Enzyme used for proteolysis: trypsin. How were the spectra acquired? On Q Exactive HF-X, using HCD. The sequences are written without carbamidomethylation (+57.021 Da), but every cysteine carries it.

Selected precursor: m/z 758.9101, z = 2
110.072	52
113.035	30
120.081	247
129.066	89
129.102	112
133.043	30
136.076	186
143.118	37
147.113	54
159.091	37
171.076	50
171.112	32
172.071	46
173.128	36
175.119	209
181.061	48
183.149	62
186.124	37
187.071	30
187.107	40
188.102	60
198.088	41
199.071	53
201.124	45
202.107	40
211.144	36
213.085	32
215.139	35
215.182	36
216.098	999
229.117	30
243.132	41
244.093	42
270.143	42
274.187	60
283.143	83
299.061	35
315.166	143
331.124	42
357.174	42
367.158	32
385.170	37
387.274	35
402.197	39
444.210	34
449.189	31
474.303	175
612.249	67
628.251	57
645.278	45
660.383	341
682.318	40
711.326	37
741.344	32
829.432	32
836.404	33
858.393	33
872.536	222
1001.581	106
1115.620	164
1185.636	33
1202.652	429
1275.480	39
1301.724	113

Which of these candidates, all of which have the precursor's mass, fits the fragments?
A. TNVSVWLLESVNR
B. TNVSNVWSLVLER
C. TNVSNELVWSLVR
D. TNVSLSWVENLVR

Option C: TNVSNELVWSLVR.

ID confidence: very strong, 99%
Peak identities: 159.091 [W immonium] | 173.128 [internal-SL-CO] | 175.119 [y1] | 187.107 [internal-VS] | 188.102 [a2] | 198.088 [b2-H2O] | 199.071 [b2-NH3] | 201.124 [internal-SL] | 215.139 [internal-EL-CO] | 216.098 [b2] | 243.132 [internal-EL] | 244.093 [internal-NE] | 274.187 [y2] | 315.166 [b3] | 331.124 [internal-SNE] | 357.174 [internal-NEL] | 385.170 [b4-NH3] | 387.274 [y3] | 402.197 [b4] | 444.210 [internal-SNEL] | 474.303 [y4] | 628.251 [b6-NH3] | 645.278 [b6] | 660.383 [y5] | 741.344 [b7-NH3] | 872.536 [y7] | 1001.581 [y8] | 1115.620 [y9] | 1185.636 [y10-NH3] | 1202.652 [y10] | 1301.724 [y11]